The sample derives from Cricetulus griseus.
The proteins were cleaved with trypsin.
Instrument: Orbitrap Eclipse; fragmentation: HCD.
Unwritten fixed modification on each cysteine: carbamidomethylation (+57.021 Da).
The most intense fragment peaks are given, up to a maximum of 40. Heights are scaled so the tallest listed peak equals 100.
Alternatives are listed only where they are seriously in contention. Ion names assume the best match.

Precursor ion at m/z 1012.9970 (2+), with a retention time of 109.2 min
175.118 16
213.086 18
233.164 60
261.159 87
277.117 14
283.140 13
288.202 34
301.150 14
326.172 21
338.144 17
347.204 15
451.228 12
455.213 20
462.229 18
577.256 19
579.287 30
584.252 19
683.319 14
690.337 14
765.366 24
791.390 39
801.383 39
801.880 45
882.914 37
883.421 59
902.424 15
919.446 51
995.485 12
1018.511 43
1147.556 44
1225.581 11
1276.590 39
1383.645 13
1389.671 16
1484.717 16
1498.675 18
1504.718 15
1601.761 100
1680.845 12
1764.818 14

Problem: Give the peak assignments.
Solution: y1 = 175.118, y3 = 347.204, y4 = 462.229, y5 = 577.256, y6 = 690.337, y7 = 791.390, y8 = 919.446, y9 = 1018.511, y10 = 1147.556, y11 = 1276.590, y12 = 1389.671, y13 = 1504.718, y14 = 1601.761, y14++ = 801.383, y15 = 1764.818, y15++ = 882.914, b2 = 261.159, y8-NH3 = 902.424, a2 = 233.164, internal PD = 213.086, internal PDL = 326.172, internal PDLE = 455.213, internal PDLEE = 584.252, internal PDLEEV = 683.319, y14++ isotope = 801.880, y15++ isotope = 883.421

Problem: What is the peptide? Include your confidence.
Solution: IFYPDLEEVQTLDDTAR (high, 90%)

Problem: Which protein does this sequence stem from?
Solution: Deoxyuridine 5'-triphosphate nucleotidohydrolase (Dut, A0A8C2LUG0), residues 176 to 192.

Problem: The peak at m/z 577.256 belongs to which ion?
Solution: The signal at m/z 577.256 corresponds to y5, namely the last 5 residues (DDTAR), charge 1+.

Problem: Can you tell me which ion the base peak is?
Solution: The peak at m/z 1601.761 is assigned to y14, which represents the last 14 residues (PDLEEVQTLDDTAR), charge 1+.

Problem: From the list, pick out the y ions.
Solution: y1, y3, y4, y5, y6, y7, y8, y9, y10, y11, y12, y13, y14 and y15.